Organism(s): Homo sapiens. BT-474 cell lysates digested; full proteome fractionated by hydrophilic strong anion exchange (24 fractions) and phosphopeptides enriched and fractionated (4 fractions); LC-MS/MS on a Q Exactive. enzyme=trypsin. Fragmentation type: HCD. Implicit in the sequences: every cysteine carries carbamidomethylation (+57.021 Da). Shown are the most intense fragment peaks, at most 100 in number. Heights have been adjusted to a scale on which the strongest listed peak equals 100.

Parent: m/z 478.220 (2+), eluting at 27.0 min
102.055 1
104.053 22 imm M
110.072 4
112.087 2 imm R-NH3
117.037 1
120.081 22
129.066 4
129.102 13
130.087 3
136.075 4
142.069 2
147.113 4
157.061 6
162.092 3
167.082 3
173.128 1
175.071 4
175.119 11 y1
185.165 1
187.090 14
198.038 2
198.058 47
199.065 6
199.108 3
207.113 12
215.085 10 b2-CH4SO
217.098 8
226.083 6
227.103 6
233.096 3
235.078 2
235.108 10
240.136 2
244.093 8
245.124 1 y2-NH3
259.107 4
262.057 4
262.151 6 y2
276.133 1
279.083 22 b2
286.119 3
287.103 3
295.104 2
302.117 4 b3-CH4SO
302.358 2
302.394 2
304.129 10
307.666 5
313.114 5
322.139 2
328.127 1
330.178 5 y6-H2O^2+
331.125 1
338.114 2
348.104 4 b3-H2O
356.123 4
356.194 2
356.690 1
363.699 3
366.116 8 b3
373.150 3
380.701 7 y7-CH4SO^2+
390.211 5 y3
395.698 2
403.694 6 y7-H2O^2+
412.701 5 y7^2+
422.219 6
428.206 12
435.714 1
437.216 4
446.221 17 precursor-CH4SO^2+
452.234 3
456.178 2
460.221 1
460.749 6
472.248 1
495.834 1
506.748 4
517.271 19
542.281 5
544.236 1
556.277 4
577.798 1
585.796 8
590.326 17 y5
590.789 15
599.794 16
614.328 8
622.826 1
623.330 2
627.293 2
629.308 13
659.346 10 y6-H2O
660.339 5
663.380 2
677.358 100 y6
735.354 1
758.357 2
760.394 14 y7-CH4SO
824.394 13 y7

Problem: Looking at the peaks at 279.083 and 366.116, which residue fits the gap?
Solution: That is a gap of 87.033, so it matches serine (S) (residue mass 87.032).

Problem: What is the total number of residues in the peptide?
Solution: 8 residues.

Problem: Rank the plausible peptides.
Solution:
1. MM(ox)SLSQSR [99%]